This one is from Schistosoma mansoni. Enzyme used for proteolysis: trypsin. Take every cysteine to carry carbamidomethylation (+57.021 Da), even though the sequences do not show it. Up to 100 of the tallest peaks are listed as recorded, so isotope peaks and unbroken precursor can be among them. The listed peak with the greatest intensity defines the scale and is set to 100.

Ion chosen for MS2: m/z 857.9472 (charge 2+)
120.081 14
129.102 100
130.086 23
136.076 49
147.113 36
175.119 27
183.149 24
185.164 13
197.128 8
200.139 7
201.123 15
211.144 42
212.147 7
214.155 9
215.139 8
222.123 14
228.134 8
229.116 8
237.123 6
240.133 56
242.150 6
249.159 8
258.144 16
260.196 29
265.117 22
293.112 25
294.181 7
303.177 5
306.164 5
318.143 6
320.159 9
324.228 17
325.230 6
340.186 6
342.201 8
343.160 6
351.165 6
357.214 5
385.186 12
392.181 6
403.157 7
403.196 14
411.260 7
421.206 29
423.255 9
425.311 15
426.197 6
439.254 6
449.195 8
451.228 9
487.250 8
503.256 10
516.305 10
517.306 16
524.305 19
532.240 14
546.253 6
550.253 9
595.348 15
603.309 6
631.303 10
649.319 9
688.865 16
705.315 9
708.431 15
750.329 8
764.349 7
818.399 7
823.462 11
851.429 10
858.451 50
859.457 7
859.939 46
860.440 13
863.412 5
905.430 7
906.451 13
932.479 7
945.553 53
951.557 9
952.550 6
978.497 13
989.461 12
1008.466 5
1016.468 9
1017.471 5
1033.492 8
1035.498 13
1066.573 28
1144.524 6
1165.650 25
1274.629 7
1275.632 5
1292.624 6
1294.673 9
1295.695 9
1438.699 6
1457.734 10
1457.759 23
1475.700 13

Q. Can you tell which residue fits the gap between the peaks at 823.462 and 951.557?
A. The gap is 128.095, which matches lysine (K), residue mass 128.095.

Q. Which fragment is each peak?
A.
y1	147.113
y2	260.196
y3	423.255
y4	524.305
y5	595.348
y6	708.431
y7	823.462
y8	951.557
y9	1066.573
y10	1165.650
y11	1294.673
y12	1457.759
b2	258.144
b3	421.206
b4	550.253
b5	649.319
b6	764.349
b11	1292.624
y1-H2O	129.102
y1-NH3	130.086
b2-H2O	240.133
b3-H2O	403.196
b4-H2O	532.240
b5-H2O	631.303
b8-H2O	989.461
b11-H2O	1274.629
b12-NH3	1438.699
int(KDI)	357.214
int(YEV)	392.181
imm Y	136.076
b11-H2O 13C	1275.632

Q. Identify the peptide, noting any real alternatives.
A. EKYEVDKDIATYIK, 99%